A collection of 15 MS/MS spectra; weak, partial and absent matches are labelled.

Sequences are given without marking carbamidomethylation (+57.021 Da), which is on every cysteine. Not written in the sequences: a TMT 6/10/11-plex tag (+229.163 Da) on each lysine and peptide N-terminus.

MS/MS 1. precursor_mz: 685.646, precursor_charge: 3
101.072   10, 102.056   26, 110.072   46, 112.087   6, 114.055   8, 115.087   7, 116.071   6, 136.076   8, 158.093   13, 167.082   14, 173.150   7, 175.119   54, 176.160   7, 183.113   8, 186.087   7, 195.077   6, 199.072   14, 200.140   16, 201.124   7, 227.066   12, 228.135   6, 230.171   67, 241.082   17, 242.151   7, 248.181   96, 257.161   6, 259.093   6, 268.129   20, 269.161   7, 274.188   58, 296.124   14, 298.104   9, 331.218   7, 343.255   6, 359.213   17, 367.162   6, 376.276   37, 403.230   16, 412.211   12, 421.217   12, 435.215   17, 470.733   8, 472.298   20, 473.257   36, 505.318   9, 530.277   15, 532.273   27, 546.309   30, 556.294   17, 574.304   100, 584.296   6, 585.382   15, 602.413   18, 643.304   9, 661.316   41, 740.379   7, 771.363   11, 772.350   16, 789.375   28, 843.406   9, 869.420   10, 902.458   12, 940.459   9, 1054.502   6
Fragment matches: nothing assigned
Candidates: no reliable match
Measured neutral mass: 2053.916 Da

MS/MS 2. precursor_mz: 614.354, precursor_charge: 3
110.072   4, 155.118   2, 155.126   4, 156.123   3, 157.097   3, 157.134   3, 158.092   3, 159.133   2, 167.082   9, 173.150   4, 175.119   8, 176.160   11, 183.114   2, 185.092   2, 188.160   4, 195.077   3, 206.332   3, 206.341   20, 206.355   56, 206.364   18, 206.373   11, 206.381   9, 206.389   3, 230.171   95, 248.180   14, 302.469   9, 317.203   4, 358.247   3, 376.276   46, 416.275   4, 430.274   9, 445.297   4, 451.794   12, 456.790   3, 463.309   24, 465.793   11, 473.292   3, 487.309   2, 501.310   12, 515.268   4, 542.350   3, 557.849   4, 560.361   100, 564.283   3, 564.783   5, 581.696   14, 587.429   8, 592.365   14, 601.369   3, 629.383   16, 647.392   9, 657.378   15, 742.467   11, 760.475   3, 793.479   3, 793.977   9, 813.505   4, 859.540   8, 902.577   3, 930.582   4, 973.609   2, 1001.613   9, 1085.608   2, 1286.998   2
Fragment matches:
157.097  int PS-CO
167.082  int PS-H2O
185.092  int PS
230.171  whole tag
358.247  b3^2
376.276  y1
430.274  b5^2
445.297  y2-H2O
456.790  b6-H2O^2
463.309  y2
465.793  b6^2
501.310  b7^2
542.350  y3-H2O
557.849  b8^2
560.361  y3
581.696  parent-H3PO4^3
587.429  b1
592.365  b9-H3PO4^2
629.383  y4-H3PO4
742.467  y5-H3PO4
813.505  y6-H3PO4
859.540  b5
902.577  a6
930.582  b6
973.609  a7
1001.613  b7
1085.608  y10-H3PO4
Candidates:
  KAGGSAALS[+79.9663]PSK - firm, 99%
Modifications: phosphorylation on S9; Intensity explained: 60%; Source protein: Histone H1.10 (H1-10, Q92522); Species: Homo sapiens; Measured neutral mass: 1840.040 Da

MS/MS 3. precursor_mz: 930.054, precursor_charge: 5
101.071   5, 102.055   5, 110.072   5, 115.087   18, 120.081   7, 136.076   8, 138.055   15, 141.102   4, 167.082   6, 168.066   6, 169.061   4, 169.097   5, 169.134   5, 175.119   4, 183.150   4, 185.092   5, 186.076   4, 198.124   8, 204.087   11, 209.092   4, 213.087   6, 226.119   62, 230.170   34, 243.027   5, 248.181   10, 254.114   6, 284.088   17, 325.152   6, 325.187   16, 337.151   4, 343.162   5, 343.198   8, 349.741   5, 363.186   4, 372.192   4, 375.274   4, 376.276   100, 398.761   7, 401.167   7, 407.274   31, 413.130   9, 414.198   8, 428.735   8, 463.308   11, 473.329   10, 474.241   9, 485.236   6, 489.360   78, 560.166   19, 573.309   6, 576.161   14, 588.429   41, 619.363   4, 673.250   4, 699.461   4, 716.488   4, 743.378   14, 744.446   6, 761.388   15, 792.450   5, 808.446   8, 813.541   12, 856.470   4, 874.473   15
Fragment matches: nothing assigned
Candidates: no peptide assigned
Measured neutral mass: 4645.234 Da

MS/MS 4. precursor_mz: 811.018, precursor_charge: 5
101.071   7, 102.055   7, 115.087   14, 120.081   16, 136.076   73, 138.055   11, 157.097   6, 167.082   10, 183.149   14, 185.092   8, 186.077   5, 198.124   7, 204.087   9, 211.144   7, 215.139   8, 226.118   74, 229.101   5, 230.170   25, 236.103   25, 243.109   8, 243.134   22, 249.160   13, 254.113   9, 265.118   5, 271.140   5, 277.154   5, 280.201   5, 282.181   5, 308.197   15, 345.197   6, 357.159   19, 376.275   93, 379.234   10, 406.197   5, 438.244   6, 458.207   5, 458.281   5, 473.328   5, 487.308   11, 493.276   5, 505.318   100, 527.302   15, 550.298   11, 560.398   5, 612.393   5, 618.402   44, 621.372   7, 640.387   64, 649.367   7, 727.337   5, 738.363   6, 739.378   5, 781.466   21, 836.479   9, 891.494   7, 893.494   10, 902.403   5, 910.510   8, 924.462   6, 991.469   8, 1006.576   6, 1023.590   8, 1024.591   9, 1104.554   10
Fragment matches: nothing assigned
Candidates: no reliable match
Measured neutral mass: 4050.054 Da

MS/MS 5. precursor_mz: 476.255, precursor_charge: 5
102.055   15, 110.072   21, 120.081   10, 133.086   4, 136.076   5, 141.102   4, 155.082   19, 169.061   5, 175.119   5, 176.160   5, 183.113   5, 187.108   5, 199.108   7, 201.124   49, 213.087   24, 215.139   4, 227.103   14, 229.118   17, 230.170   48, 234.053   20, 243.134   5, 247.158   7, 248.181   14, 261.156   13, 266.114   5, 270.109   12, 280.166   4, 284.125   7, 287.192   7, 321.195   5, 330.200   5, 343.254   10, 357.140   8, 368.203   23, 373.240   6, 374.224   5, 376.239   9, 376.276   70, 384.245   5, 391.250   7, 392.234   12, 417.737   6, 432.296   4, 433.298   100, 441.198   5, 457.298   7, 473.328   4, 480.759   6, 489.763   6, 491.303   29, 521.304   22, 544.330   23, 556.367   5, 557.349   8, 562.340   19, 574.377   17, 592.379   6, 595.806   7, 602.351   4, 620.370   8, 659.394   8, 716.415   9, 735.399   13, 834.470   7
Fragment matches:
102.055  imm(E)
110.072  imm(H)
155.082  int GP
187.108  int VS
199.108  int PE-CO
201.124  int DI-CO
213.087  int PD
215.139  int IE-CO
227.103  int PE
229.118  int DI
230.170  whole tag
243.134  int IE
261.156  b3^2
266.114  int EGP-H2O
270.109  int GPD
284.125  int EGP
287.192  b1
321.195  y4-H2O^2
330.200  y4^2
357.140  int SGPD
368.203  b5^2
376.276  y1
384.245  b2
417.737  b6^2
433.298  y2
441.198  int PDID
480.759  b8-H2O^2
489.763  b8^2
521.304  b3
544.330  y3-H2O
562.340  y3
592.379  a4
595.806  b10^2
620.370  b4
659.394  y4
716.415  y5
735.399  b5
834.470  b6
Candidates:
  GPHVDVSGPDIDIEGPEGK with an M+1 precursor - firm, 99%
Modifications: only the fixed ones; Intensity explained: 75%; Source protein: Neuroblast differentiation-associated protein AHNAK (AHNAK, Q09666); Species: Homo sapiens; Measured neutral mass: 2376.239 Da (M+1 peak)

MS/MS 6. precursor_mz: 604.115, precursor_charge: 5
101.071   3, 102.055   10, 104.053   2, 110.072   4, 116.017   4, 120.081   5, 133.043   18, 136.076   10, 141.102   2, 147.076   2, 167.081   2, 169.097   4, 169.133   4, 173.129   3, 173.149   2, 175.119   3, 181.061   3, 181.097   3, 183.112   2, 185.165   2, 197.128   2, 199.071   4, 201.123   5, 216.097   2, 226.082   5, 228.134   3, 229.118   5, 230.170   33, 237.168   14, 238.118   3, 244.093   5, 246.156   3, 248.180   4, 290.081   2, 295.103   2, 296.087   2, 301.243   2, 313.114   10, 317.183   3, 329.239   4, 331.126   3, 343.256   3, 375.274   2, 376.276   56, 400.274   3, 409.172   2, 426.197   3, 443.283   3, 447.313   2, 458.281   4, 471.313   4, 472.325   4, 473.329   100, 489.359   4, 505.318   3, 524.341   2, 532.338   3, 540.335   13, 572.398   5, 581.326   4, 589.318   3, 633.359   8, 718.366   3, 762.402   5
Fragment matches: nothing assigned
Candidates: no confident match
Measured neutral mass: 3015.539 Da

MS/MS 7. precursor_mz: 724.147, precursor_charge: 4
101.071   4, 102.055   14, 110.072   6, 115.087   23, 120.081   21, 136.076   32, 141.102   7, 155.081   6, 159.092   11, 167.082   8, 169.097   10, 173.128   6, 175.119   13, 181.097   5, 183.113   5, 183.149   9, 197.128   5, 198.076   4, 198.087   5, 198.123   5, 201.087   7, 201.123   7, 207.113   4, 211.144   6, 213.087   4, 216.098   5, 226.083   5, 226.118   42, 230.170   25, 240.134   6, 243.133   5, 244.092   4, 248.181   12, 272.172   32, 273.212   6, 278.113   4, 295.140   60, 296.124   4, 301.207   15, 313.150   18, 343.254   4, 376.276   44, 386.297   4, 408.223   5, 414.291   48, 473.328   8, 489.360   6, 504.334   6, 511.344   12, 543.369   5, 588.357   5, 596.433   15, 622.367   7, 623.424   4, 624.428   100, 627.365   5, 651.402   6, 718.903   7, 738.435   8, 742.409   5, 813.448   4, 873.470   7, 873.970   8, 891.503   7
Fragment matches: nothing assigned
Candidates: none found
Measured neutral mass: 2892.559 Da

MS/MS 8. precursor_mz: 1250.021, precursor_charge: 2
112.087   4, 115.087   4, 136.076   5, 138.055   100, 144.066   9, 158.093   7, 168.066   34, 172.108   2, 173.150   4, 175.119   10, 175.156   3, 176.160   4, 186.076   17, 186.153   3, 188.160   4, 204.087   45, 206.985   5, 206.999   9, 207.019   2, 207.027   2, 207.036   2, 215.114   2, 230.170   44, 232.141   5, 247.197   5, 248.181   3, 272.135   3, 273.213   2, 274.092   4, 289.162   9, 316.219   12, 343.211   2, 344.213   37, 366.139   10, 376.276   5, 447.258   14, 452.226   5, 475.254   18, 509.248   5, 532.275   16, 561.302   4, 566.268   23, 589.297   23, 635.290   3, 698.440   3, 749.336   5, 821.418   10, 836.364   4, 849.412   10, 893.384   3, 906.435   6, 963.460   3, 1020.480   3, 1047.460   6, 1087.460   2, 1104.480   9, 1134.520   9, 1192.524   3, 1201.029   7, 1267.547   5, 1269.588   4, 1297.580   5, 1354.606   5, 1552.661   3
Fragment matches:
112.087  imm(R-NH3)
136.076  imm(Y)
158.093  y1-NH3
175.119  y1
215.114  y2-NH3
230.170  whole tag
232.141  y2
272.135  y3-NH3
289.162  y3
316.219  a1
344.213  b1
447.258  a2
452.226  y4
475.254  b2
509.248  y5
532.275  b3
561.302  a4
566.268  y6
589.297  b4
635.290  y7-H3PO4
749.336  y9-H3PO4
821.418  a6
836.364  y10-H3PO4
849.412  b6
893.384  y11-H3PO4
906.435  b7
963.460  b8
1020.480  b9
1047.460  y13-H3PO4
1104.480  y14-H3PO4
1134.520  b10
1201.029  parent-H3PO4^2
1267.547  y15-H3PO4
1269.588  a11
1297.580  b11
1354.606  b12
1552.661  y19-H3PO4
Candidates:
  NMGGPYGGGNYGPGGSGGS[+79.9663]GGYGGR - good, 95%
Modifications: phosphorylation on S19; Intensity explained: 55%; Source protein: Heterogeneous nuclear ribonucleoproteins A2/B1 (HNRNPA2B1, P22626); Species: Homo sapiens; Measured neutral mass: 2498.027 Da

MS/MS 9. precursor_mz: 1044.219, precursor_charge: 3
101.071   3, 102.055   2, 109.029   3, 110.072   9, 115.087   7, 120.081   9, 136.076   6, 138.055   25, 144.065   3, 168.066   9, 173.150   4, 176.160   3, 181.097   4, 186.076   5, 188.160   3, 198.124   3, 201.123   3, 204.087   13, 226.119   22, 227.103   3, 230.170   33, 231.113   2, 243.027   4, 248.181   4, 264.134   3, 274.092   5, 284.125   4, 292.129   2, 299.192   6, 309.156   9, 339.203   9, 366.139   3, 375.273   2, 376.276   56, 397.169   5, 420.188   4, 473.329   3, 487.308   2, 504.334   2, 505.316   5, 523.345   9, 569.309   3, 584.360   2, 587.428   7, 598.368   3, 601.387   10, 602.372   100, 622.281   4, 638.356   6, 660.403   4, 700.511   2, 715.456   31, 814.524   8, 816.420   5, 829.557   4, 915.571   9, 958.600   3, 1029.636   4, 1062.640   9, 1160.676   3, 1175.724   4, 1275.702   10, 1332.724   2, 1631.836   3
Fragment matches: nothing assigned
Candidates: not identified
Measured neutral mass: 3129.635 Da

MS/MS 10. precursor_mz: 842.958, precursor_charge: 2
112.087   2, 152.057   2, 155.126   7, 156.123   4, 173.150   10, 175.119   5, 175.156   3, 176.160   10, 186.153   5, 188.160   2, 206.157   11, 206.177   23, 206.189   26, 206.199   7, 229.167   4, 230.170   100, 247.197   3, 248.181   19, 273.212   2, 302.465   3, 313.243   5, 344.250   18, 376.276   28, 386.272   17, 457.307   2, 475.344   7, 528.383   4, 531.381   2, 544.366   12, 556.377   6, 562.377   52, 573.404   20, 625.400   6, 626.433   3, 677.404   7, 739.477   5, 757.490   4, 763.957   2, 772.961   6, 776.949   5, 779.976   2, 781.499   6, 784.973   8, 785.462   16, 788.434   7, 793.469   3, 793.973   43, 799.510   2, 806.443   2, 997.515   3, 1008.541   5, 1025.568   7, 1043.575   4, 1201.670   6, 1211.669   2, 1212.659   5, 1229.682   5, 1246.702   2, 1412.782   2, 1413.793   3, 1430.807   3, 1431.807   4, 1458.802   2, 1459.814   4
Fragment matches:
112.087  imm(R-NH3)
230.170  whole tag
376.276  y1
386.272  b1
457.307  b2
475.344  y2
528.383  a3
544.366  y3-H2O
556.377  b3
562.377  y3
625.400  b4-H3PO4
677.404  y4
781.499  b5-H3PO4
788.434  y5-H2O
793.973  parent-H3PO4^2
806.443  y5
1025.568  b7-H3PO4
1201.670  y9-H3PO4
1211.669  b9-H3PO4
Candidates:
  RAVS[+79.9663]REDSVK - firm, 99%
Modifications: phosphorylation on S4; Intensity explained: 52%; Source protein: Heterogeneous nuclear ribonucleoprotein A3 (HNRNPA3, P51991); Species: Homo sapiens; Measured neutral mass: 1683.901 Da

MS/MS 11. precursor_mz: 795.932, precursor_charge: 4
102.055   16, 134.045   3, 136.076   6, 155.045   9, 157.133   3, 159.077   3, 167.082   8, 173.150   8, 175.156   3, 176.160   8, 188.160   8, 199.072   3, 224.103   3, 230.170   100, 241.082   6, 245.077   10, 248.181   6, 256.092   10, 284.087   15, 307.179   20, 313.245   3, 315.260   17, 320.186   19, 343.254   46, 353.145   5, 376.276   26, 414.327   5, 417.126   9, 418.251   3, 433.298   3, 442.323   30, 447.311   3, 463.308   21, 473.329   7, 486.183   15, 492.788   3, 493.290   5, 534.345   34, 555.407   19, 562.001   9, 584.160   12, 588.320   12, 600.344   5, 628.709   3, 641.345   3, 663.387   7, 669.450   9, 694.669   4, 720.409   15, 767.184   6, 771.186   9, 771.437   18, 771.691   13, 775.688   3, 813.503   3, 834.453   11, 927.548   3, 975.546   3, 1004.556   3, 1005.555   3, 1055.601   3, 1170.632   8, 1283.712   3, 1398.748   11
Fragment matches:
102.055  imm(E)
159.077  int AS
230.170  whole tag
245.077  int ED
315.260  a1
343.254  b1
376.276  y1
414.327  a2
442.323  b2
463.308  y2
534.345  y3
555.407  b3
663.387  y4
669.450  b4
720.409  y5
771.186  parent-H3PO4^4
771.437  parent-H3PO4^4 M+1
771.691  parent-H3PO4^4 M+2
813.503  b6
834.453  y6
927.548  b7
1004.556  y8
1005.555  y8 M+1
1055.601  b9
1170.632  y10-H3PO4
1283.712  b11
1398.748  b12
Candidates:
  LVINSGNGAVEDRKPS[+79.9663]GLNGEASK with an M+1 precursor - firm, 99%
Modifications: phosphorylation on S16; Intensity explained: 64%; Source protein: CD44 antigen (CD44, P16070); Species: Homo sapiens; Measured neutral mass: 3179.699 Da (M+1 peak)

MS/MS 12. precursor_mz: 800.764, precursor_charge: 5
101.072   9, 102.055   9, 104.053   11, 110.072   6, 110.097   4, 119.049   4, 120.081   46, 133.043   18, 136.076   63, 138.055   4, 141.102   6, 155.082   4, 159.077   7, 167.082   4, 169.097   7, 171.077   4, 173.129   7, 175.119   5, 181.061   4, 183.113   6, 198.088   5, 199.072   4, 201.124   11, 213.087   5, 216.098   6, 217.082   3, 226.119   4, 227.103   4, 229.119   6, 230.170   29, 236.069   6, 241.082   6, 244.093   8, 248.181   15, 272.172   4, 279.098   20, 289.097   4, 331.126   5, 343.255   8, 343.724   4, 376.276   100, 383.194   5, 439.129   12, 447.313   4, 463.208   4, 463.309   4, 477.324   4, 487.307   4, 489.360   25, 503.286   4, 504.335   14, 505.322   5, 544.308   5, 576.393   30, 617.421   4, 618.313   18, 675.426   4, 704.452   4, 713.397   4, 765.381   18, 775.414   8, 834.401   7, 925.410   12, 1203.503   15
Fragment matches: nothing assigned
Candidates: no confident match
Measured neutral mass: 3998.784 Da

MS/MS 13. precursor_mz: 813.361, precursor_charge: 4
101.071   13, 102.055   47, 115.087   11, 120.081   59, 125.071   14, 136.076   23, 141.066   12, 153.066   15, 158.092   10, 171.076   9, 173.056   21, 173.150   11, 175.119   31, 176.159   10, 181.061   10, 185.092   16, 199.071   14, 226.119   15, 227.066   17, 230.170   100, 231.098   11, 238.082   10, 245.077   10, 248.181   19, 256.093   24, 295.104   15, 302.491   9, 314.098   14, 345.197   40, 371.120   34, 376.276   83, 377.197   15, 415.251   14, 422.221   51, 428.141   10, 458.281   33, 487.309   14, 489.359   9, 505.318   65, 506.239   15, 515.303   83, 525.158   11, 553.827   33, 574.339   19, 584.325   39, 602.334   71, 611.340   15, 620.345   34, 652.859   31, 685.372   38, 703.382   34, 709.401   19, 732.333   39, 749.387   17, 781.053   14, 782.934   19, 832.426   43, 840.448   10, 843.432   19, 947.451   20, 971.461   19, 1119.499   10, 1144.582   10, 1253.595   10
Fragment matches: nothing assigned
Candidates: unassigned
Measured neutral mass: 3249.415 Da

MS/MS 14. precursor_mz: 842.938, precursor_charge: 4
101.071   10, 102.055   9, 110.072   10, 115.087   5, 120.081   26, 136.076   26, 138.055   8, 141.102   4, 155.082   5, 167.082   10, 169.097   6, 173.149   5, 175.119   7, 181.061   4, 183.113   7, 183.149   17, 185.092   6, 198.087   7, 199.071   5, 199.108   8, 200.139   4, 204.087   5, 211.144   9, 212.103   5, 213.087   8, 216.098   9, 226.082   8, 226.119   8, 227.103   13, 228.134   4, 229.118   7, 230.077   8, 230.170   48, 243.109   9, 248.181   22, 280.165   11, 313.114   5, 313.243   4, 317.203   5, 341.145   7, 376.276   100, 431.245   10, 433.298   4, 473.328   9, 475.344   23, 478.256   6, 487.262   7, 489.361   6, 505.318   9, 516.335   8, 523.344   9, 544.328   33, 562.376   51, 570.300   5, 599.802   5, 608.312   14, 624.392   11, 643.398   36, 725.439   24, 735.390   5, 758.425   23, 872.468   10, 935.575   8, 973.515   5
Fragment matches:
101.071  imm(Q)
102.055  imm(E)
136.076  imm(Y)
183.149  int PL-CO
185.092  int DP-CO
198.087  int NT-H2O
200.139  int NL-CO
211.144  int PL
212.103  int PN
213.087  int DP
216.098  int NT
228.134  int NL
229.118  int VE
230.077  int DN
230.170  whole tag
243.109  int NQ
317.203  b1
376.276  y1
431.245  b2
475.344  y2
516.335  a3
544.328  b3
562.376  y3
599.802  y8-H2O^2
643.398  b4
725.439  y4
758.425  b5
872.468  b6
935.575  y6
973.515  b7
Candidates:
  SNLVDNTNQVEVLQRDPNS[+79.9663]PLYSVK with an M+1 precursor - firm, 98%
Modifications: phosphorylation on S19; Intensity explained: 65%; Measured neutral mass: 3367.723 Da (M+1 peak)

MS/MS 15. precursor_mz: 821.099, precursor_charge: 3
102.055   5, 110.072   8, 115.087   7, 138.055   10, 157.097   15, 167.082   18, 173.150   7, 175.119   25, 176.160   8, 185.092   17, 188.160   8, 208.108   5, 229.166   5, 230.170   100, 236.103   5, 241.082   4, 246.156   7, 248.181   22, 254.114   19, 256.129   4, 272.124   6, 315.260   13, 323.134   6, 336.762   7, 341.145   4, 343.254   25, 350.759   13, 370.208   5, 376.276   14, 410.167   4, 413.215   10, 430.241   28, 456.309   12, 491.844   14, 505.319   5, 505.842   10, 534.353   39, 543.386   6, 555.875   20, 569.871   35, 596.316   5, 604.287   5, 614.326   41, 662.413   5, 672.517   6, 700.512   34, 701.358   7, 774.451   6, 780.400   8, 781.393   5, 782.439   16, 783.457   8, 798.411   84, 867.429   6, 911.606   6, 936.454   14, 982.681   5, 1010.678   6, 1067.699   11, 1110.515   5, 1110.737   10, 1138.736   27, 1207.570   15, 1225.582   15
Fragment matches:
157.097  int GV
167.082  int PS-H2O
175.119  y1
185.092  int PS
230.170  whole tag
246.156  y2
254.114  int PSS-H2O
256.129  int APS
272.124  int PSS
315.260  a1
343.254  b1
350.759  b2^2
413.215  y4-NH3
430.241  y4
456.309  b5^2
505.842  b6^2
534.353  b7^2
569.871  b8^2
596.316  y6-H2O
614.326  y6
672.517  a2
700.512  b2
701.358  y7
780.400  y8-H2O
781.393  y8-H2O M+1
783.457  b13-H3PO4^2
798.411  y8
867.429  y9-H3PO4
911.606  b5
982.681  a6
1010.678  b6
1067.699  b7
1110.737  a8
1138.736  b8
1225.582  y13-H3PO4
Candidates:
  LKPGGVGAPSSSS[+79.9663]PSPSPSAR - good, 90%
  LKPGGVGAPSSS[+79.9663]SPSPSPSAR - speculative, 5%
Modifications: phosphorylation on S13; Intensity explained: 74%; Source protein: Symplekin (SYMPK, Q92797); Species: Homo sapiens; Measured neutral mass: 2460.275 Da

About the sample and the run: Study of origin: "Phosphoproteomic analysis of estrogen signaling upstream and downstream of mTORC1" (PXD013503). The specimen is from Homo sapiens. Measurements were performed with Q Exactive as the instrument.